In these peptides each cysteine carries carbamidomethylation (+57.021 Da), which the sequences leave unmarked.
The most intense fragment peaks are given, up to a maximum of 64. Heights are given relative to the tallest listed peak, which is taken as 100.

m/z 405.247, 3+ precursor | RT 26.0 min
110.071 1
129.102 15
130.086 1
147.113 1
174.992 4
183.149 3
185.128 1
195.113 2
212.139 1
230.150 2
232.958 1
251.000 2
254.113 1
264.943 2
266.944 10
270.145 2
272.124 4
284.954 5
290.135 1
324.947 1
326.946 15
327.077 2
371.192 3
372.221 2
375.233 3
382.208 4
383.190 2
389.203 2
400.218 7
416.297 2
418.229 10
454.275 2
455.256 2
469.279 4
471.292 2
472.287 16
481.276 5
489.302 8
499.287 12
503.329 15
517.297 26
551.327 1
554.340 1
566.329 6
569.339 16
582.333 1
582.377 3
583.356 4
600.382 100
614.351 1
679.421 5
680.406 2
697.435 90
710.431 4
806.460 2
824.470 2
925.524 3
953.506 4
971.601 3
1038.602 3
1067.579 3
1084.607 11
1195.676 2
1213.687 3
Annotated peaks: 147.113 y1 +K, 416.297 y3 +LR, 503.329 y4 +S, 600.382 y5 +P, 697.435 y6 +P, 230.150 b2 +KT, 418.229 b4 +ST, 517.297 b5 +V, 614.351 b6 +P, 129.102 y1-H2O, 130.086 y1-NH3, 582.377 y5-H2O, 583.356 y5-NH3, 679.421 y6-H2O, 680.406 y6-NH3, 212.139 b2-H2O, 400.218 b4-H2O, 499.287 b5-H2O, 489.302 a5, 195.113 PP internal, 272.124 TST-H2O internal, 290.135 TST internal, 389.203 TSTV internal, 454.275 PSLR internal, 551.327 PPSLR internal
Call: KTSTVPPSLRK [0.99]
PTMs: none | Matched intensity: 67% | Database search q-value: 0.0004 | Observed mass: 1212.719 Da
Probably mixed in: KLNYKPPPQK (3+, m/z 404.91): 372.221 y3, 469.279 y4, 566.329 y5, 1084.607 y9

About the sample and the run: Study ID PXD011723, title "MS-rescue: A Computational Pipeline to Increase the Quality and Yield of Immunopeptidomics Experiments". This sample is of Homo sapiens origin. Measurement was carried out with no protease digestion. Measured on Orbitrap Fusion Lumos.